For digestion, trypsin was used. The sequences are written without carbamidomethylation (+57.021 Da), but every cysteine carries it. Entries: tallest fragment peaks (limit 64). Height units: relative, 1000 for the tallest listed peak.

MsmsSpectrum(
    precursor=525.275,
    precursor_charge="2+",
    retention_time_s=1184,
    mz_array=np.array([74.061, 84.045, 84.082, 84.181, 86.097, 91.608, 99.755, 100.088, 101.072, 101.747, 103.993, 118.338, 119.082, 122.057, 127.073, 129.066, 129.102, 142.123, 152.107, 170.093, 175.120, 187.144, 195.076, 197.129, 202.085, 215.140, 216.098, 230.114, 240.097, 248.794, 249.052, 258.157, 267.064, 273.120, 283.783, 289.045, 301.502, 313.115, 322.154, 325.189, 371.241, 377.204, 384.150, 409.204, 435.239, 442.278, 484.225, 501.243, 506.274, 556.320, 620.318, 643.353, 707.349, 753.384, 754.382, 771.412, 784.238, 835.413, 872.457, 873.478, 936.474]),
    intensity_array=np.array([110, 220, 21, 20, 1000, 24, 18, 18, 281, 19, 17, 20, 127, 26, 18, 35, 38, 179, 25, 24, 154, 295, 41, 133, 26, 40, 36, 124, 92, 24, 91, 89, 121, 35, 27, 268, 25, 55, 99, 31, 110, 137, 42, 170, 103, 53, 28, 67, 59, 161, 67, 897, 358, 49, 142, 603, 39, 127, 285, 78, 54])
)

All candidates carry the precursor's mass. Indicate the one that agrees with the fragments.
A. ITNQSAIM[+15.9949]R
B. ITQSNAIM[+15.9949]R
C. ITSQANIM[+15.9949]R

Answer: B
Totals of matched b and y ions: 7 for A, 9 for B and 7 for C.

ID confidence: 0.99
Peak annotations: 74.061 imm(T); 84.045 imm(Q-NH3); 86.097 imm(L/I); 101.072 imm(Q); 175.120 y1+; 187.144 a2+; 197.129 b2-H2O+; 215.140 b2+; 258.157 y2-CH4SO+; 273.120 SNA internal; 322.154 y2+; 325.189 b3-H2O+; 371.241 y3-CH4SO+; 409.204 y7-H2O++; 435.239 y3+; 442.278 y4-CH4SO+; 506.274 y4+; 556.320 y5-CH4SO+; 620.318 y5+; 643.353 y6-CH4SO+; 707.349 y6+; 771.412 y7-CH4SO+; 835.413 y7+; 872.457 y8-CH4SO+; 936.474 y8+